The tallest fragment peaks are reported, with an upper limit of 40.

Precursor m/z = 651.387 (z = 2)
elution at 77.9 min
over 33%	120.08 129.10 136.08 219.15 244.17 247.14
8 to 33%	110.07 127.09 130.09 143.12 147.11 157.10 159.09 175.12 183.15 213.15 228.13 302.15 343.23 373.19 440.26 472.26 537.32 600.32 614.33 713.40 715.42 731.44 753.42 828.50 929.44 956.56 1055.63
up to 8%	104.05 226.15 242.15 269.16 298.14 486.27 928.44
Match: VFVGALGMIAVPK
How sure: confident, 99%
Lower-ranked matches: nothing close
Modifications: none
Formula: C62H104N14O14S
Calculated monoisotopic mass: 1300.7577 Da
Cleavages seen: 7 of 12
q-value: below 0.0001
Protein: NADPH-dependent FMN reductase-like domain-containing protein (DPMN_187333, A0A9D4DRC7)
Labelled peaks: 219.15 -> a2; 120.08 -> Imm-F; 247.14 -> b2; 244.17 -> y2; 129.10 -> y1-H2O; 956.56 -> y10; 715.42 -> y7; 373.19 -> int ALGM; 228.13 -> int VGA; 147.11 -> y1; 1055.63 -> y11; 130.09 -> y1-NH3; 157.10 -> int VG; 343.23 -> y3; 828.50 -> y8; 302.15 -> int LGM; 226.15 -> y2-H2O; 104.05 -> Imm-M; 242.15 -> int GAL

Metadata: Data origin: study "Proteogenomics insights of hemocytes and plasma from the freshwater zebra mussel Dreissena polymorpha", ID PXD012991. The sample originates from Dreissena polymorpha. The enzyme used for digestion was trypsin. Instrument: Q Exactive.